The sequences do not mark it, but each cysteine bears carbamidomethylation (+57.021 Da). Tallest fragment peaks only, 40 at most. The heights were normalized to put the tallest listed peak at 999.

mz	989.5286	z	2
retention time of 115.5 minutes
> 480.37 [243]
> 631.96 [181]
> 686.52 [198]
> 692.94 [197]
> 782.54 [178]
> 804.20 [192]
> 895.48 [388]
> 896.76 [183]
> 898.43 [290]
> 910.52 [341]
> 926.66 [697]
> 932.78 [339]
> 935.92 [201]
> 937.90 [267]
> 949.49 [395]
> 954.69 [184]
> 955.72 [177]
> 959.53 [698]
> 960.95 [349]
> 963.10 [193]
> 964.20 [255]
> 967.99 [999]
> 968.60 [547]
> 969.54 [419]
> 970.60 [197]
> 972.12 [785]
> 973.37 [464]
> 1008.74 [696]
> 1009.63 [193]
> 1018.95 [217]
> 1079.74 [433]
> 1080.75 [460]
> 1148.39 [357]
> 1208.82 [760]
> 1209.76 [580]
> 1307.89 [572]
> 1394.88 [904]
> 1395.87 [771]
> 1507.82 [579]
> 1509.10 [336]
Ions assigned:
m/z 480.37: y4
m/z 895.48: y8
m/z 1008.74: y9
m/z 1079.74: y10
m/z 1208.82: y11
m/z 1307.89: y12
m/z 1394.88: y13
m/z 1507.82: y14
m/z 932.78: y17^2+
m/z 1009.63: y9 iso1
m/z 1209.76: y11 iso1
m/z 1395.87: y13 iso1
Sequence: (+43.01)-AVEKLSVEALNSLTGEFK
Probability: 75%
Also possible: AVEK(+43.01)LSVEALNSLTGEFK [10%]
Protein match: Creatine kinase M-type (Ckm, P07310)
Protein positions: 153-170
Organism: Mus musculus

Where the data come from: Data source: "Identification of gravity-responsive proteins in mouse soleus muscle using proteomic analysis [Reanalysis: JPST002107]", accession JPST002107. The sample was taken from Mus musculus. Proteomic study of mouse soleus muscle under altered gravity (spaceflight, hypergravity and hindlimb unloading) to find gravity-responsive proteins linked to muscle and bone loss. Muscles from male C57BL/6J mice were analysed against matched controls, and soluble and insoluble protein fractions appear to have been measured separately. Peptides were generated by digestion with trypsin. The instrument in this experiment was LTQ Orbitrap Elite. Fragment tolerance: 0.5 m/z.